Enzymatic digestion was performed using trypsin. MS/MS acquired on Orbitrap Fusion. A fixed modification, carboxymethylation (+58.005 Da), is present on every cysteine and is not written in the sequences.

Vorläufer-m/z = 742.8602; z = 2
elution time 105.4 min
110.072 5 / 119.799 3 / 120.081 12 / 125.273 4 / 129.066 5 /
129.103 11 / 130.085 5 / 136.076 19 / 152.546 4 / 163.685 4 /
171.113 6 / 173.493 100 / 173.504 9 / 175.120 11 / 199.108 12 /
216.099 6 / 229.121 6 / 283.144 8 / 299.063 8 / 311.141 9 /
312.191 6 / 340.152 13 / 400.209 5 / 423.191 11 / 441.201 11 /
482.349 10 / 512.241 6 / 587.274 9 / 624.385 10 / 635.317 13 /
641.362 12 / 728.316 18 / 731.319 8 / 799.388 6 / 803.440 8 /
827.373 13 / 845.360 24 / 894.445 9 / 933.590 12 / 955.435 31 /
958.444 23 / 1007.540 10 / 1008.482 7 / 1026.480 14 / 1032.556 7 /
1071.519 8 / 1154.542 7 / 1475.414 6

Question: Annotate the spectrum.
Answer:
ion	m/z
y(5)	731.319
y(6) +N	845.360
y(7) +L	958.444
y(8) +L	1071.519
y(10)^2 +PT	635.317
b(2) +AG	129.066
b(3) +S	216.099
y(1)-H2O	129.103
y(1)-NH3	130.085
y(7)-CH4SO	894.445
internal-PTL	312.191
immonium Y	136.076

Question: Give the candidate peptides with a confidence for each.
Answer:
- AGSPTLLNCLM[Oxidation]YK (firm)